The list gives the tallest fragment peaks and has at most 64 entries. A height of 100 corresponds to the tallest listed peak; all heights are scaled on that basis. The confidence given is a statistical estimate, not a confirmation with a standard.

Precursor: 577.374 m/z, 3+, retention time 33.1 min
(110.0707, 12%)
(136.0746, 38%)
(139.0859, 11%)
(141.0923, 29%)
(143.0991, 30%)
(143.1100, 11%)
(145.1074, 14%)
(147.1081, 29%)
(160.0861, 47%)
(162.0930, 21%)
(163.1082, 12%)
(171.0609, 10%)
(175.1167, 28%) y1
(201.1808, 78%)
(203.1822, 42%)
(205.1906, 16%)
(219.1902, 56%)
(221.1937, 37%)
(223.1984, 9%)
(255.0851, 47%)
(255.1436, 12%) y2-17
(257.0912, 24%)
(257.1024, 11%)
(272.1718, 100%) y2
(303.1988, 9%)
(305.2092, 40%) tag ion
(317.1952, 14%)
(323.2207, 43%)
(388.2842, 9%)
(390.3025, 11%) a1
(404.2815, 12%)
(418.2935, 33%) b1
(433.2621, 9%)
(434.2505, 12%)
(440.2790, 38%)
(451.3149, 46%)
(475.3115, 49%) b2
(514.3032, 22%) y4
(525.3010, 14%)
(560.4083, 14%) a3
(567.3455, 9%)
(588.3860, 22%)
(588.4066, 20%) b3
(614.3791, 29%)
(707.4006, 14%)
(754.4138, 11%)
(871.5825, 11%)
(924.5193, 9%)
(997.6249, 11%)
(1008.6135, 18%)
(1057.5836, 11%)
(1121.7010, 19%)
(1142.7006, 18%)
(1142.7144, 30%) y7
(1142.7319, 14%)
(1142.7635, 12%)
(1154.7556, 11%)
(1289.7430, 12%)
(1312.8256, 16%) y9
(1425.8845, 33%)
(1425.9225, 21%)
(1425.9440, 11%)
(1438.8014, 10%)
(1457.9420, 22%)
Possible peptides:
- [+304.2054]-LGIPVK[+304.2054]LEPR: 99%
PTMs: an iTRAQ 8-plex tag on the N-terminus and an iTRAQ 8-plex tag on K6 | Share of listed intensity explained: 25% | Bond coverage: 6 of 9 | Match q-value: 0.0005 | Taxon: Mus musculus

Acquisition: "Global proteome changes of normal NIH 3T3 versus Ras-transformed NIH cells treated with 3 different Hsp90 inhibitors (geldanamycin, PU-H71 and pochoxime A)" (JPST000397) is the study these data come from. Species sampled: Mus musculus. Recorded for this sample: material: cultured fibroblast cells; time: 24 h treatment; medium: DMEM with 10% fetal bovine serum; mixed in run: normal NIH-3T3 and Ras-transformed NIH-3T3 cells treated with vehicle (DMSO), geldanamycin, PU-H71 or pochoxime A. Enzymatic digestion was performed using trypsin. Source instrument: TripleTOF 5600.